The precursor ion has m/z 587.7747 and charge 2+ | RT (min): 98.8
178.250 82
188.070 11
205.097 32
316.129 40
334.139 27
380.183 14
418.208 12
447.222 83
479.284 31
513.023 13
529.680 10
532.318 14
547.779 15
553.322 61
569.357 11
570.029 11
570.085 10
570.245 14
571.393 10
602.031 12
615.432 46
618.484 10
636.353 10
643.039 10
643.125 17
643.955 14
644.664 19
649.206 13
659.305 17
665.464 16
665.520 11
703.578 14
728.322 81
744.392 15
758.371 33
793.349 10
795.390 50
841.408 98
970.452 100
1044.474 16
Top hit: WEDPSLLEW
Match confidence: confident, 99%
Alternative assignments: none
Modifications: none | Matched intensity: 43% | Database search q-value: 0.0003 | Source protein: RNA-binding protein 42 (RBM42, Q9BTD8) | Residues: 368-376 | Neutral mass: 1173.535 Da | Stretches of unproven order: W1-E2, P4-L6
Peak identities: 205.097 (y1), 316.129 (b2), 334.139 (y2), 447.222 (y3), 728.322 (b6), 744.392 (y6), 841.408 (b7), 970.452 (b8)

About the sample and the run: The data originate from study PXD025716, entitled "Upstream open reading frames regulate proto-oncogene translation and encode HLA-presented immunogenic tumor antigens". Source species: Homo sapiens. The samples were not digested with a protease. Tandem mass spectra were obtained by CID.